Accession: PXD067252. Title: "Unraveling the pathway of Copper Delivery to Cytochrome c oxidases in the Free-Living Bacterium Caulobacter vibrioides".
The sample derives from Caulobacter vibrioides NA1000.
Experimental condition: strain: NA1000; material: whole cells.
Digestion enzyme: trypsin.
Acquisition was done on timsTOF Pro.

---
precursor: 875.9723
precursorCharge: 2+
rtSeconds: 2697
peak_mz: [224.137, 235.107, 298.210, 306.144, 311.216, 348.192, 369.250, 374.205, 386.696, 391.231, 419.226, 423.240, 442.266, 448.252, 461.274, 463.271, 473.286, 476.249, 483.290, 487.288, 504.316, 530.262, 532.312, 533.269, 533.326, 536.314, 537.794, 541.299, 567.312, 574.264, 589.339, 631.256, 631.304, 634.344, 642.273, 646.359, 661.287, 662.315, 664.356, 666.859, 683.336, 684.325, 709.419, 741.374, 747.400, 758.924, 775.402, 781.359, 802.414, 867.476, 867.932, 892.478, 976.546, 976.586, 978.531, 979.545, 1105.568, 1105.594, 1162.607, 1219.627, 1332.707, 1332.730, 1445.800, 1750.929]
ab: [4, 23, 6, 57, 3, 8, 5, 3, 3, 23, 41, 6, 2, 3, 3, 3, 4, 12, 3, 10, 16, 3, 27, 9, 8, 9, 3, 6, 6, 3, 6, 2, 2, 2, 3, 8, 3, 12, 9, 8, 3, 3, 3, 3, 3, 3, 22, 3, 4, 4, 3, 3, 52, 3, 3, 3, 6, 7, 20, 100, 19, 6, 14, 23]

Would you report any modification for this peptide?
No modification to report.

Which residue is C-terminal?
It is arginine (R).

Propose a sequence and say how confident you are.
AYAILGGEPLTEITFR [very high]

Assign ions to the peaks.
423.240: y3 +TFR
536.314: y4 +I
976.546: y8
1105.594: y9 +E
1162.607: y10 +G
1219.627: y11 +G
1332.707: y12 +L
666.859: y12^2+
1445.800: y13 +I
758.924: y14^2+ +A
235.107: b2 +AY
306.144: b3 +A
419.226: b4 +I
532.312: b5 +L
589.339: b6 +G
646.359: b7 +G
775.402: b8 +E
391.231: a4
504.316: a5
747.400: a8
867.476: parent-NH3^2+
1750.929: parent
298.210: int. AIL
348.192: int. YAI
461.274: int. YAIL

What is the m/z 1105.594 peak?
The peak at m/z 1105.594 is the ion y9, which here means the last 9 residues (EPLTEITFR), charge 1+.